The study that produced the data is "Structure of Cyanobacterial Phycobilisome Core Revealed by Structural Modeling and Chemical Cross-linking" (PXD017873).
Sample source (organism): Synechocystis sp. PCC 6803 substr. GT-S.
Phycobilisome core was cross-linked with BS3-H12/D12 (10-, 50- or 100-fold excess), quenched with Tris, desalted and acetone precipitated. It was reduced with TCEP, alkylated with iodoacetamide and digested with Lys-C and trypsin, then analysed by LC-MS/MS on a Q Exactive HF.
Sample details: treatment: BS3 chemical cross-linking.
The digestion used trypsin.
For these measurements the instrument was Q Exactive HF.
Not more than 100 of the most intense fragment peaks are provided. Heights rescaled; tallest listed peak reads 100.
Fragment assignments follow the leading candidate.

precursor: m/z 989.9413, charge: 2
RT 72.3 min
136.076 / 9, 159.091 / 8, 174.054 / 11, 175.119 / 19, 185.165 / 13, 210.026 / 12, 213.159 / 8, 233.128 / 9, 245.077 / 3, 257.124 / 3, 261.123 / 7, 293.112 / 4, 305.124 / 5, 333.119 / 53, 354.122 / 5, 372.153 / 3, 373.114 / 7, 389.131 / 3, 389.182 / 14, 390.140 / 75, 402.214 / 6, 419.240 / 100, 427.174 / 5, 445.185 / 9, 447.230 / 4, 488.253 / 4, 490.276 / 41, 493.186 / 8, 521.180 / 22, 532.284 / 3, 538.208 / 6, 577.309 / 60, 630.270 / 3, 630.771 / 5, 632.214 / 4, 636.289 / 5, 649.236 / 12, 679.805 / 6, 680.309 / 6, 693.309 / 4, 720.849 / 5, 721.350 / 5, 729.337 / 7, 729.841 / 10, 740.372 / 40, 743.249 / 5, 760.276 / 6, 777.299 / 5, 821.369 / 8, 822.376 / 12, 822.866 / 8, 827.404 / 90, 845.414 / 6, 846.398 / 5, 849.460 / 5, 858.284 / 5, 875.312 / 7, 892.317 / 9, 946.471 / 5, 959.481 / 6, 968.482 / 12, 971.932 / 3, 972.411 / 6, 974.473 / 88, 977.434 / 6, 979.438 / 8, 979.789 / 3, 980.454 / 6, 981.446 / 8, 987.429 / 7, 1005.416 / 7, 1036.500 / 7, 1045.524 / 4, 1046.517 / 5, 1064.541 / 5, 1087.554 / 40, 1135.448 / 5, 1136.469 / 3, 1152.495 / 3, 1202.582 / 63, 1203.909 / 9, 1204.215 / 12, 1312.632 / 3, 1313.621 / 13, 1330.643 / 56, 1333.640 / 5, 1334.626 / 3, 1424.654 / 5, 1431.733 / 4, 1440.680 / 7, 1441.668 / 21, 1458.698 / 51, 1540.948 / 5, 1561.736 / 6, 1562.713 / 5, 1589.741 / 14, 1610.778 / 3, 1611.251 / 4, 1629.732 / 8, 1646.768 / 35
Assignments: 175.119 y1; 419.240 y3; 490.276 y4; 577.309 y5; 740.372 y6; 827.404 y7; 974.473 y8; 1087.554 y9; 1202.582 y10; 1330.643 y11; 1458.698 y12; 1589.741 y13; 1646.768 y14; 333.119 b2; 390.140 b3; 521.180 b4; 649.236 b5; 777.299 b6; 892.317 b7; 1005.416 b8; 402.214 y3-NH3; 1312.632 y11-H2O; 1313.621 y11-NH3; 1440.680 y12-H2O; 1441.668 y12-NH3; 720.849 y12-H2O++; 1629.732 y14-NH3; 373.114 b3-NH3; 632.214 b5-NH3; 760.276 b6-NH3; 1135.448 b9-NH3; 305.124 a2; 493.186 a4; 257.124 int QQ; 372.153 int QQD; 445.185 int GMQQ; 136.076 imm(Y); 159.091 imm(W); 721.350 y12-H2O++ isotope
Candidate peptides:
* NW[Dioxidation]GMQQDLFSYSAPFR (prob. 90%)
Mods: dioxidation on W2
Calculated mass: 1977.8679 Da
Intensity explained: 73%
Cleavages seen: 13 of 15
Species: Synechocystis sp.
Order taken from the database: N1-W2, P14-F15